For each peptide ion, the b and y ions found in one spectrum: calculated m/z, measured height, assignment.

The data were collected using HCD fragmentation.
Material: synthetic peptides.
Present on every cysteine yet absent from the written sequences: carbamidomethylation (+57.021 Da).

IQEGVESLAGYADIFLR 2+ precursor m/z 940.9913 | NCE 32
175.119 / 23 y1
242.150 / 82 b2
288.203 / 10 y2
371.193 / 22 b3
428.214 / 18 b4
435.271 / 24 y3
527.282 / 9 b5
548.355 / 62 y4
656.325 / 5 b6
663.382 / 14 y5
734.420 / 24 y6
743.357 / 4 b7
856.441 / 2 b8
897.483 / 16 y7
927.478 / 1 b9
954.504 / 88 y8
1025.542 / 100 y9
1138.625 / 30 y10
1225.658 / 58 y11
1354.700 / 71 y12
1453.769 / 9 y13
1510.790 / 25 y14
1639.833 / 31 y15

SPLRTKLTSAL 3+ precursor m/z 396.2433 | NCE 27
132.102 / 100 y1
185.092 / 10 b2
203.139 / 12 y2
298.176 / 2 b3
342.214 / 3 b6^2+
398.756 / 7 b7^2+
449.279 / 18 b8^2+
454.277 / 12 b4
492.795 / 20 b9^2+
501.819 / 17 y9^2+
528.314 / 41 b10^2+
550.345 / 20 y10^2+
555.325 / 5 b5
683.420 / 7 b6
796.504 / 6 b7
897.552 / 2 b8

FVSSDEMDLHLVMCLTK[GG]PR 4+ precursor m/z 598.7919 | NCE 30
175.119 / 13 y1
247.144 / 54 b2
272.172 / 64 y2
308.182 / 13 y4^2+
444.740 / 9 y6^2+
510.260 / 9 y7^2+
514.310 / 53 y3
615.357 / 100 y4
657.987 / 8 y15^3+
684.866 / 18 y10^2+
687.324 / 15 b12^2+
716.008 / 11 y17^3+
728.441 / 54 y5
741.408 / 21 y11^2+
798.921 / 39 y12^2+
864.441 / 45 y13^2+
888.472 / 44 y6
928.963 / 30 y14^2+
986.476 / 78 y15^2+
1019.513 / 38 y7
1029.992 / 21 y16^2+
1073.508 / 12 y17^2+
1118.581 / 14 y8
1231.665 / 9 y9

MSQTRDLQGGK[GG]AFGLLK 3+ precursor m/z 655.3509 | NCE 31
147.113 / 31 y1
219.080 / 14 b2
260.197 / 16 y2
416.703 / 4 b7^2+
430.302 / 16 y4
445.777 / 13 y7^2+
474.287 / 9 y8^2+
480.732 / 4 b8^2+
502.798 / 13 y9^2+
566.827 / 3 y10^2+
577.371 / 21 y5
604.287 / 6 b5
623.369 / 3 y11^2+
648.408 / 34 y6
658.822 / 4 b11^2+
719.314 / 23 b6
758.933 / 6 y13^2+
796.386 / 6 b14^2+
809.457 / 29 y14^2+
832.398 / 28 b7
852.928 / 6 b15^2+
873.487 / 34 y15^2+
890.546 / 11 y7
917.003 / 100 y16^2+
947.567 / 9 y8
960.457 / 31 b8
1004.589 / 43 y9
1017.478 / 9 b9
1074.500 / 9 b10

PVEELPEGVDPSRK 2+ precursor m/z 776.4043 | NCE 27
197.128 / 10 b2
326.171 / 12 b3
455.214 / 35 b4
487.299 / 47 y4
492.759 / 3 y9^2+
549.301 / 3 y10^2+
568.298 / 42 b5
602.326 / 7 y5
613.822 / 1 y11^2+
665.350 / 2 b6
678.344 / 12 y12^2+
701.394 / 1 y6
703.352 / 3 b13^2+
727.878 / 6 y13^2+
758.416 / 9 y7
794.393 / 4 b7
851.415 / 2 b8
887.458 / 2 y8
950.483 / 3 b9
984.511 / 100 y9
1065.510 / 19 b10
1097.595 / 12 y10
1226.638 / 7 y11
1355.680 / 9 y12

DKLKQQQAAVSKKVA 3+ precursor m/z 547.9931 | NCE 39
159.113 / 3 y3^2+
189.123 / 47 y2
244.129 / 100 b2
266.676 / 9 y5^2+
307.187 / 6 b5^2+
316.211 / 25 y6^2+
317.218 / 88 y3
351.729 / 15 y7^2+
357.213 / 84 b3
371.216 / 31 b6^2+
387.248 / 3 y8^2+
435.246 / 13 b7^2+
445.313 / 29 y4
470.764 / 15 b8^2+
485.308 / 22 b4
506.283 / 13 b9^2+
532.345 / 66 y5
579.336 / 7 y11^2+
631.414 / 35 y6
643.383 / 16 y12^2+
663.380 / 6 b12^2+
699.925 / 9 y13^2+
702.451 / 31 y7
727.428 / 4 b13^2+
741.425 / 18 b6
773.488 / 24 y8
869.484 / 4 b7
901.547 / 7 y9
940.521 / 7 b8
1011.558 / 6 b9
1110.627 / 6 b10
1197.659 / 3 b11

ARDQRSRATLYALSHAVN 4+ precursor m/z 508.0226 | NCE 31
133.061 / 9 y1
228.146 / 2 b2
232.129 / 5 y2
303.166 / 1 y3
343.172 / 100 b3
440.225 / 3 y4
463.916 / 7 b12^3+
468.253 / 14 y13^3+
471.255 / 1 b8^2+
494.267 / 2 y9^2+
501.611 / 15 b13^3+
527.257 / 1 y5
530.622 / 73 b14^3+
562.973 / 29 y15^3+
576.308 / 20 b15^3+
599.987 / 11 b16^3+
601.315 / 2 y16^3+
633.010 / 1 b17^3+
659.852 / 1 b11^2+
695.371 / 5 b12^2+
711.378 / 1 y7
751.913 / 5 b13^2+
795.429 / 6 b14^2+

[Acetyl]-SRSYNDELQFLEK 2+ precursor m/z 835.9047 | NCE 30
147.113 / 55 y1
276.155 / 44 y2
286.151 / 11 b2
389.239 / 30 y3
447.683 / 20 b7^2+
504.225 / 25 b8^2+
536.308 / 27 y4
641.789 / 24 b10^2+
650.289 / 11 b5
664.366 / 10 y5
765.316 / 51 b6
894.359 / 98 b7
906.493 / 12 y7
1007.443 / 52 b8
1021.520 / 9 y8
1135.501 / 100 b9
1282.570 / 47 b10
1395.654 / 29 b11
1524.697 / 21 b12